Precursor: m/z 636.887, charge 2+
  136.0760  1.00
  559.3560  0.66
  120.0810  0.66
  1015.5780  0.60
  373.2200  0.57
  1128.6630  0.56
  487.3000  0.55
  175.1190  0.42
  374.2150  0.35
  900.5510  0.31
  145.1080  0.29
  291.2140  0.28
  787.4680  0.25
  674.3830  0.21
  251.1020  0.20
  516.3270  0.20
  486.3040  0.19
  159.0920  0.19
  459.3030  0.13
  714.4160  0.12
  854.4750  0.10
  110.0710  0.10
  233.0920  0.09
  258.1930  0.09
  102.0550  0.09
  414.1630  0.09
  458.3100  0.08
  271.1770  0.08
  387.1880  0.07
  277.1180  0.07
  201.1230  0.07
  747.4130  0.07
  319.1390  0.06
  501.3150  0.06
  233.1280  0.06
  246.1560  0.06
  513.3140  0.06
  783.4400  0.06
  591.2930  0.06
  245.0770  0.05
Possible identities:
* (+144.10)-IDILDSALLR: 0.99
PTMs: an iTRAQ 4-plex tag on the N-terminus
Calculated mass: 1271.7571 Da
Explained intensity: 45%
Backbone bonds with an ion: 6 of 9
Organism: Mus musculus
Order not fixed by the main ion series: S6-L9
Assignments: 559.3560 y5+, 1015.5780 y9+, 373.2200 b2+, 175.1190 y1+, 900.5510 y8+, 145.1080 intact tag, 787.4680 y7+, 674.3830 y6+, 486.3040 b3+, 714.4160 b5+, 854.4750 b7-H2O+, 258.1930 b1+, 458.3100 a3+, 271.1770 y2-NH3+, 387.1880 int LDSA, 783.4400 b6-H2O+

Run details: Species of origin: Mus musculus. Sample conditions: material: sperm; itraq mix: Cmtm4 knockout and wild type. Peptides were produced with trypsin as the protease. Analysis was carried out on Q Exactive.